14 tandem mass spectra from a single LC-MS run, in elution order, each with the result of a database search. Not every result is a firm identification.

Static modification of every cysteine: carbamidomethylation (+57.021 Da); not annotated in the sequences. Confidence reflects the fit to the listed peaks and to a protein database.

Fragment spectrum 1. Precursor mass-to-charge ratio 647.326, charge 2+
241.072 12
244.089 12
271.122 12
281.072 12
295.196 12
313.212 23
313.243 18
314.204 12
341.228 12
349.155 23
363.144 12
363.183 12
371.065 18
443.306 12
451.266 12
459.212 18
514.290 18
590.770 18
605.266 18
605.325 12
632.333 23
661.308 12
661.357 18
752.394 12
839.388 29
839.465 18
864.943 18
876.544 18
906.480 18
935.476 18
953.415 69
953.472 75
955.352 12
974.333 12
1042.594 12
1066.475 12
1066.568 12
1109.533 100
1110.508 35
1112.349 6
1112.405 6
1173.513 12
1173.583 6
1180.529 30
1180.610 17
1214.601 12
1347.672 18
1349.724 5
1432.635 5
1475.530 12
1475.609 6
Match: LAGVNSFQDTNK (confidence 90%)
Fragment assignments: [(605.266, "y5"), (839.388, "y7"), (953.415, "y8"), (1109.533, "y10"), (1180.529, "y11"), (590.770, "y11^2+"), (341.228, "b4"), (459.212, "y4-H2O"), (313.212, "a4")]

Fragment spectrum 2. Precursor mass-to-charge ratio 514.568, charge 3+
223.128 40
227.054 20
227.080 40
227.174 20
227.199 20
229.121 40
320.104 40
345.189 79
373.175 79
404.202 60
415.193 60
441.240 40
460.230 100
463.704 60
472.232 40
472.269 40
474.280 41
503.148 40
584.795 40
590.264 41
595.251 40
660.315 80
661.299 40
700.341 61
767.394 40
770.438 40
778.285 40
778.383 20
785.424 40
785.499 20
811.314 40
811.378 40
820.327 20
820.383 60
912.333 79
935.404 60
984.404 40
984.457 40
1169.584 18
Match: SGDLVSYCAEEGVR (confidence 90%)
Fragment assignments: [(660.315, "y6"), (820.383, "y7"), (373.175, "b4"), (472.232, "b5"), (935.404, "b9-H2O")]

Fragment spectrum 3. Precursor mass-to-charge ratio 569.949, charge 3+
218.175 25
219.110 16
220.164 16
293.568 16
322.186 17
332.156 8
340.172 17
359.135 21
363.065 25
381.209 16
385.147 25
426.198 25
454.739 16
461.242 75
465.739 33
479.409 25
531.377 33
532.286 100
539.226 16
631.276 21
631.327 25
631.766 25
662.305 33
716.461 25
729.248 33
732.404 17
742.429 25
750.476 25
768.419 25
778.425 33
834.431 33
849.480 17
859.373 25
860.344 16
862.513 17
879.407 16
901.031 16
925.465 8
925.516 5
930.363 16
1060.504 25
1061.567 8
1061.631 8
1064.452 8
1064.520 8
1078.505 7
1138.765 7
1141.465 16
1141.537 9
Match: GDSKDENLAFVAGATGR (confidence 90%)
Fragment assignments: [(461.242, "y5"), (532.286, "y6"), (631.327, "y7"), (778.425, "y8"), (849.480, "y9"), (768.419, "y15^2+"), (859.373, "b8"), (539.226, "b10^2+"), (381.209, "y8-NH3^2+"), (729.248, "b7-NH3")]

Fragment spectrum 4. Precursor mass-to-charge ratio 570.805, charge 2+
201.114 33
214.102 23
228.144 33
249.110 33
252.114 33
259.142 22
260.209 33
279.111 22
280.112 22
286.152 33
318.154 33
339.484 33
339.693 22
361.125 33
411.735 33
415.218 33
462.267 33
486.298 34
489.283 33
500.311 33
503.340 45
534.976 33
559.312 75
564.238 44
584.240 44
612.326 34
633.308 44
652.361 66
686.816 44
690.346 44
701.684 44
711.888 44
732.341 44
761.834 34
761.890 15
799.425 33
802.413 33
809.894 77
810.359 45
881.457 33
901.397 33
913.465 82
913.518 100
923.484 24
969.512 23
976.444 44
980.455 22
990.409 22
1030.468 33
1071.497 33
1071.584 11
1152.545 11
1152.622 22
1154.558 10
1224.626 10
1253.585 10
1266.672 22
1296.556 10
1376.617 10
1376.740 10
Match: AGVNFYTQIK (confidence 90%)
Fragment assignments: [(652.361, "y5"), (799.425, "y6"), (913.465, "y7")]

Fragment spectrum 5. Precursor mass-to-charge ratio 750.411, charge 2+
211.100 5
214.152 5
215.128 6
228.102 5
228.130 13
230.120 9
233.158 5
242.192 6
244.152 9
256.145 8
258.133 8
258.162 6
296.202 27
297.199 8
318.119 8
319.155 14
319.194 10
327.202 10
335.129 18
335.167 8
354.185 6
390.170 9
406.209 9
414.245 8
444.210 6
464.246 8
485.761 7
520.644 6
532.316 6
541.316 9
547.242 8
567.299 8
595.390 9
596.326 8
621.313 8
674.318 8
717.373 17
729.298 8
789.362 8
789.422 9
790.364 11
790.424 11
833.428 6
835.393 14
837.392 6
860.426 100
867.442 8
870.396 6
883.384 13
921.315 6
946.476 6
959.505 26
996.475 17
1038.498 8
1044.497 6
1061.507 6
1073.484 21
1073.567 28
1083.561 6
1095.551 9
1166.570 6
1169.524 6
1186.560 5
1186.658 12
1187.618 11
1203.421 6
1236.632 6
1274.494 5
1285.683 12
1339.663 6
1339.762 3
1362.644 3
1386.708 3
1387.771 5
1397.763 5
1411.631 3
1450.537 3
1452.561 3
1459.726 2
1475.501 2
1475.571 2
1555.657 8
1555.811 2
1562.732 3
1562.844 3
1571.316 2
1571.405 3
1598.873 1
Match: LTVLNVADNQISGR (confidence 99%)
Fragment assignments: [(789.362, "y7"), (860.426, "y8"), (959.505, "y9"), (1073.567, "y10"), (1186.658, "y11"), (1285.683, "y12"), (1386.708, "y13"), (541.316, "b5"), (414.245, "y4-H2O"), (296.202, "b3-H2O"), (327.202, "int. VLN"), (297.199, "b3-H2O M+1")]

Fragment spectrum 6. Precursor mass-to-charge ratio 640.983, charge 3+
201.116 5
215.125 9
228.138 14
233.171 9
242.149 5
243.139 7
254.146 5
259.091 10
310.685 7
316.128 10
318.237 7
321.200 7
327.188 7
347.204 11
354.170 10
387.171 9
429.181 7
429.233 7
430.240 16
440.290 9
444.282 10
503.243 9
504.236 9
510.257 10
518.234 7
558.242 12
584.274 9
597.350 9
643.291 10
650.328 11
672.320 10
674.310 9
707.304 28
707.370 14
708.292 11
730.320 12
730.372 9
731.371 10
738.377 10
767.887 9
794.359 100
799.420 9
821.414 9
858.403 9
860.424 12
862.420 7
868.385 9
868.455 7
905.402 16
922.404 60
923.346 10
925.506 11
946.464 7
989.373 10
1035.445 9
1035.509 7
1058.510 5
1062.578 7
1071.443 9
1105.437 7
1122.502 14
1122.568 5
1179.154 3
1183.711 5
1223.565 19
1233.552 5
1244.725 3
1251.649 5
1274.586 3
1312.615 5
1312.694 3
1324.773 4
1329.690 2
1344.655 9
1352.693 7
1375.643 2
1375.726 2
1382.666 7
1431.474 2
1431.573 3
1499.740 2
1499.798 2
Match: GLEEVGLTSLQSGM[+15.9949]DNVR (confidence 90%)
Fragment assignments: [(503.243, "y4"), (707.304, "y6"), (354.170, "y6^2+"), (794.359, "y7"), (922.404, "y8"), (1035.509, "y9"), (518.234, "y9^2+"), (1122.502, "y10"), (1223.565, "y11"), (584.274, "y16^3+"), (429.181, "b4"), (799.420, "b8"), (858.403, "y8-CH4SO"), (905.402, "y8-NH3"), (1058.510, "y10-CH4SO"), (1329.690, "y13-CH4SO"), (1375.643, "y13-H2O"), (738.377, "y14-NH3^2+"), (510.257, "b5-H2O"), (868.455, "b9-H2O")]

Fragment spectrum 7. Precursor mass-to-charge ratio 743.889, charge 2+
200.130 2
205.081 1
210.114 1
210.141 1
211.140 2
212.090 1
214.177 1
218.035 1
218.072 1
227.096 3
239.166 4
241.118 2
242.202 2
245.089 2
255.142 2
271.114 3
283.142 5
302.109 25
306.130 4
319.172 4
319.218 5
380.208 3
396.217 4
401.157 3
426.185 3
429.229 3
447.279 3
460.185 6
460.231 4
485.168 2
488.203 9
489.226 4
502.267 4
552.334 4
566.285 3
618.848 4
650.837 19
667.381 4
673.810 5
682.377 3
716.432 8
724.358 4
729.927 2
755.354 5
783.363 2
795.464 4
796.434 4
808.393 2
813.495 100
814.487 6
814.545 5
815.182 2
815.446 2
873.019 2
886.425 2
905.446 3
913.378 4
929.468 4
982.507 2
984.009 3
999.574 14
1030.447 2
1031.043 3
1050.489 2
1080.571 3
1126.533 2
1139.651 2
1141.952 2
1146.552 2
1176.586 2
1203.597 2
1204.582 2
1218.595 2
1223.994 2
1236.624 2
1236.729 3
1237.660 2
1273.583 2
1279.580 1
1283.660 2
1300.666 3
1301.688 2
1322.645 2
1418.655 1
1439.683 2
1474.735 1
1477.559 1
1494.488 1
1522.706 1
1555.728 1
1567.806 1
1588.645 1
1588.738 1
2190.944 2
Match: SVPGM[+15.9949]WPGLVQTAK (confidence 90%)
Fragment assignments: [(716.432, "y7"), (813.495, "y8"), (999.574, "y9"), (1146.552, "y10"), (1203.597, "y11"), (1300.666, "y12"), (650.837, "y12^2+"), (488.203, "b5"), (429.229, "y4-H2O"), (795.464, "y8-H2O"), (796.434, "y8-NH3"), (982.507, "y9-NH3"), (1283.660, "y12-NH3"), (1322.645, "b13-H2O"), (814.487, "y8 M+1"), (1204.582, "y11 M+1"), (1301.688, "y12 M+1")]

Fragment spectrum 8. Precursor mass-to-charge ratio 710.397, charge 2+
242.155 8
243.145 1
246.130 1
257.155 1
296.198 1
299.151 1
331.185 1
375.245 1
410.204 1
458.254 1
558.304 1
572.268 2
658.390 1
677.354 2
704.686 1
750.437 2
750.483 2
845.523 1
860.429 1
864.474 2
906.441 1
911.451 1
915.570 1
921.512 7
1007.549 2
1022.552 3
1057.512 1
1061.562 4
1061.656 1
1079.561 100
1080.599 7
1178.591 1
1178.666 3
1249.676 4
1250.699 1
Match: GIAVGTGNYLVTVR (confidence 99%)
Fragment assignments: [(375.245, "y3"), (750.437, "y6"), (864.474, "y7"), (921.512, "y8"), (1022.552, "y9"), (1079.561, "y10"), (1178.666, "y11"), (1249.676, "y12"), (242.155, "b3"), (257.155, "y2-NH3"), (1061.562, "y10-H2O"), (1250.699, "y12 M+1")]

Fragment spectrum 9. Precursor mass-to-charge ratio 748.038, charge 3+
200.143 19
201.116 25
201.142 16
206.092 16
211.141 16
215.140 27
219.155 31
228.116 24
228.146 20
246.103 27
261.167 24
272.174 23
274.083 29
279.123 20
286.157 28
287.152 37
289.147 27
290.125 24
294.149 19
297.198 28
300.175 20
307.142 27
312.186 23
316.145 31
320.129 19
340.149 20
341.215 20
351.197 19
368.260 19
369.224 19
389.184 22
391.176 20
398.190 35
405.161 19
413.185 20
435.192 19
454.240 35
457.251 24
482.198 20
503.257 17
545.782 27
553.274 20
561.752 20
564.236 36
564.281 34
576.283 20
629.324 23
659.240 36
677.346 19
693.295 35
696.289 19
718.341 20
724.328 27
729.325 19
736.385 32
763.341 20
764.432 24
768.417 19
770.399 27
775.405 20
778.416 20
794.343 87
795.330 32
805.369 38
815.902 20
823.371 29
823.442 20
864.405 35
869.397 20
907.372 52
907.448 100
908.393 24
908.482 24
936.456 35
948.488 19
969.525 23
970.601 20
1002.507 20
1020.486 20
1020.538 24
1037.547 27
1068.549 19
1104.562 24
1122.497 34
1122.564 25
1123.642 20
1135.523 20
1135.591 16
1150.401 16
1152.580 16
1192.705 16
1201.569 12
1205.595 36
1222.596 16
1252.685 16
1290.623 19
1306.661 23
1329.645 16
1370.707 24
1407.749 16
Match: IASSYSDVITANILTEEQCK (confidence 99%)
Fragment assignments: [(307.142, "y2"), (435.192, "y3"), (564.236, "y4"), (693.295, "y5"), (794.343, "y6"), (907.448, "y7"), (1020.486, "y8"), (1205.595, "y10"), (1306.661, "y11"), (724.328, "b7"), (823.371, "b8"), (936.456, "b9"), (1037.547, "b10"), (1222.596, "b12"), (290.125, "y2-NH3"), (1002.507, "y8-H2O"), (805.369, "b8-H2O"), (908.482, "a9"), (341.215, "int. NIL")]

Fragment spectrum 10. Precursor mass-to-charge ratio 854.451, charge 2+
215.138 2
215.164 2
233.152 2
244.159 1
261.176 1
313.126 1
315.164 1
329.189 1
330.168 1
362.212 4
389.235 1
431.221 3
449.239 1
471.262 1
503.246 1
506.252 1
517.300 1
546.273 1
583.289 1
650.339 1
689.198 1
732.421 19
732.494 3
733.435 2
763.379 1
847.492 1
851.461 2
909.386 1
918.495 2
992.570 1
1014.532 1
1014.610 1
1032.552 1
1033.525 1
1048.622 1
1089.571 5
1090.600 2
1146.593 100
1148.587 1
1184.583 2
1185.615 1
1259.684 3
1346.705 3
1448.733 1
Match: TLFSIGGGGADPLLFSR (confidence 99%)
Fragment assignments: [(732.421, "y6"), (847.492, "y7"), (918.495, "y8"), (1032.552, "y10"), (1089.571, "y11"), (1146.593, "y12"), (1259.684, "y13"), (1346.705, "y14"), (215.138, "b2"), (362.212, "b3"), (449.239, "b4"), (1014.532, "y10-H2O"), (431.221, "b4-H2O"), (315.164, "int. SIGG"), (733.435, "y6 M+1")]

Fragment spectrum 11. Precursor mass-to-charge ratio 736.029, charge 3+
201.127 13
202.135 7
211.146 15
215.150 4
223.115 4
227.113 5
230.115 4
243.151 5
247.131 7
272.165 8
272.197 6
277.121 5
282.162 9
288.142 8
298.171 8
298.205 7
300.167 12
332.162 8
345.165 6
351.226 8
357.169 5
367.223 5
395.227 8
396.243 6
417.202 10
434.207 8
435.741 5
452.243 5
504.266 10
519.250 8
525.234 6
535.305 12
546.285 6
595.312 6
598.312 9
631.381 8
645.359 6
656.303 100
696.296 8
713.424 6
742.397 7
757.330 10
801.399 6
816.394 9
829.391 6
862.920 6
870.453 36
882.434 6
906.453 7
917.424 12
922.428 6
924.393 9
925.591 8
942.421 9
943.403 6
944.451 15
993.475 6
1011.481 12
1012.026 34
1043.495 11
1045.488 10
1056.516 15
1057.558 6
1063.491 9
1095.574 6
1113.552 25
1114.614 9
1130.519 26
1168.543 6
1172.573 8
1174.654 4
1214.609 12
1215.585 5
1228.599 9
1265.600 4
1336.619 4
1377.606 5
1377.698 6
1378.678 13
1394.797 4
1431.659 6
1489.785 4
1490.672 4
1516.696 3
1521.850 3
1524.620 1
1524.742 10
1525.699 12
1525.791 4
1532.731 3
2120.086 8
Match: SPPLSAEFYTGWLTHWGEK (confidence 99%)
Fragment assignments: [(519.250, "y4"), (656.303, "y5"), (870.453, "y7"), (435.741, "y7^2+"), (1056.516, "y8"), (1113.552, "y9"), (1214.609, "y10"), (1377.698, "y11"), (1524.742, "y12"), (862.920, "y14^2+"), (906.453, "y15^2+"), (1011.481, "y17^2+"), (395.227, "b4"), (829.391, "b8"), (1336.619, "b12"), (1095.574, "y9-H2O"), (535.305, "b6-H2O"), (1431.659, "b13-H2O"), (1532.731, "b14-H2O"), (272.165, "int. LSA"), (595.312, "int. PPLSAE")]

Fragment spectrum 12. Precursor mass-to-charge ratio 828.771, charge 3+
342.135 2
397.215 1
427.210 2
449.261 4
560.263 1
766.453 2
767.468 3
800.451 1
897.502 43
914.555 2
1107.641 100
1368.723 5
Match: DVVTYLAESEGGGVPLPSGGILTPR (confidence 60%)
Fragment assignments: [(800.451, "y8"), (897.502, "y9"), (449.261, "y9^2+"), (1107.641, "y11"), (397.215, "b4-H2O"), (560.263, "b5-H2O")]

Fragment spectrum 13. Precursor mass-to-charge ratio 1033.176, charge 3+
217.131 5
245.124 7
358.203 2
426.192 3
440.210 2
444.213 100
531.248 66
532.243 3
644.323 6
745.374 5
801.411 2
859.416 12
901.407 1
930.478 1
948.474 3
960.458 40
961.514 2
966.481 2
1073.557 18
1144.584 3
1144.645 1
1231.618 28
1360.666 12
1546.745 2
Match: TTTGTPFLFPTTGTGAWESALTNTLSPGDR (confidence 90%)
Fragment assignments: [(444.213, "y4"), (531.248, "y5"), (644.323, "y6"), (745.374, "y7"), (859.416, "y8"), (960.458, "y9"), (1073.557, "y10"), (1144.584, "y11"), (1231.618, "y12"), (1360.666, "y13"), (1546.745, "y14"), (966.481, "b9"), (801.411, "b8-H2O"), (948.474, "b9-H2O"), (217.131, "int. PF-CO"), (245.124, "int. PF"), (358.203, "int. PFL"), (532.243, "y5 M+1")]

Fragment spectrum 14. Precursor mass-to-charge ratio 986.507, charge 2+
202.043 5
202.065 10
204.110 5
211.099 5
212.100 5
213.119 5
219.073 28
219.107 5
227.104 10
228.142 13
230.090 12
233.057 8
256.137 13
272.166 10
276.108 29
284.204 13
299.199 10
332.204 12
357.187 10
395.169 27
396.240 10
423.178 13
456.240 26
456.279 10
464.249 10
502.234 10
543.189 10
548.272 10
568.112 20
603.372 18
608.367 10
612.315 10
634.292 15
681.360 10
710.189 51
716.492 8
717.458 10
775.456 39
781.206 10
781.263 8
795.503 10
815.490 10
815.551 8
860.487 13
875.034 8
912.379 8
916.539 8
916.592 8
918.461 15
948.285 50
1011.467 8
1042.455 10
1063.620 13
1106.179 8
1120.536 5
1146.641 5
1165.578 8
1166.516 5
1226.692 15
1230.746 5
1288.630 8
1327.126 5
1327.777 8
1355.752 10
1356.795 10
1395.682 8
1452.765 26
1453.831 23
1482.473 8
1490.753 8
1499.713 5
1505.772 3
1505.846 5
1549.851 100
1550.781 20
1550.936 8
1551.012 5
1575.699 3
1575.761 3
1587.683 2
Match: AM[+15.9949]GFPPEYFTVLFAIPR (confidence 99%)
Fragment assignments: [(272.166, "y2"), (456.279, "y4"), (603.372, "y5"), (815.490, "y7"), (916.539, "y8"), (1063.620, "y9"), (1226.692, "y10"), (1355.752, "y11"), (1452.765, "y12"), (1549.851, "y13"), (219.073, "b2"), (276.108, "b3"), (423.178, "b4"), (1587.683, "b14"), (212.100, "b3-CH4SO"), (395.169, "a4")]

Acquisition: Material from Corchorus olitorius was analysed. The study builds a reference extracellular matrix (cell wall) proteome of jute seedlings, the stem-rot-susceptible cultivar O-4. The ECM fraction was purified by mechanical disruption and CaCl2 extraction, checked for purity against crude extract and supernatants on 1-D gels, and gel bands of the enriched fraction were identified by LC-MS/MS in three biological replicates. Recorded for this sample: strain: O-4; material: seedling. enzyme=trypsin. The instrument used was TripleTOF 6600.